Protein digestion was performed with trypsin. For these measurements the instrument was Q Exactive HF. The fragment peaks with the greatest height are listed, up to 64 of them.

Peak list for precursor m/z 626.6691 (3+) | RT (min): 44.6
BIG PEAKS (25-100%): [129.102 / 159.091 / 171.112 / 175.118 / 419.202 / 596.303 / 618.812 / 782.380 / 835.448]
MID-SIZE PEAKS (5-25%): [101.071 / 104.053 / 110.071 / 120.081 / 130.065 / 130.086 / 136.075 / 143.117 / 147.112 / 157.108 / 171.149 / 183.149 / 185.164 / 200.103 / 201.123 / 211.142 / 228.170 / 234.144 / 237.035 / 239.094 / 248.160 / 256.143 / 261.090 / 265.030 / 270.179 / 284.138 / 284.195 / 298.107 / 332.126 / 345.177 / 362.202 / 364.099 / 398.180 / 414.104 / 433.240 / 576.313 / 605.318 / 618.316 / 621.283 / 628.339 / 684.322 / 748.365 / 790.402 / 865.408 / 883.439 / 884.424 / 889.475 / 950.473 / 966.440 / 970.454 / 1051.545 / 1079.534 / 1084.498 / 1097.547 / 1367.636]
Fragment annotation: y1 +K at 147.112 | y2 +T at 248.160 | y3 +N at 362.202 | y4 +A at 433.240 | y5 +Y at 596.303 | y6 +W at 782.380 | y7 +T at 883.439 | y8 +S at 970.454 | y9 +N at 1084.498 | y11 +PW at 1367.636 | y11++ at 684.322 | y12++ +K at 748.365 | b2 +LG at 171.112 | b3 +I at 284.195 | y1-H2O at 129.102 | y1-NH3 at 130.086 | y3-NH3 at 345.177 | y7-H2O at 865.408 | a2 at 143.117 | int. GIV at 270.179 | int. PWN at 398.180 | imm Y at 136.075 | imm W at 159.091
Ranking:
1) LGIVKPWNSTWYANTK | confident
Modifications: none; Precursor error: +1.0 ppm; Share of listed intensity explained: 46%; Bonds covered: 13 of 15; Neutral mass: 1876.985 Da; Order taken from the database: L1-G2, P6-W7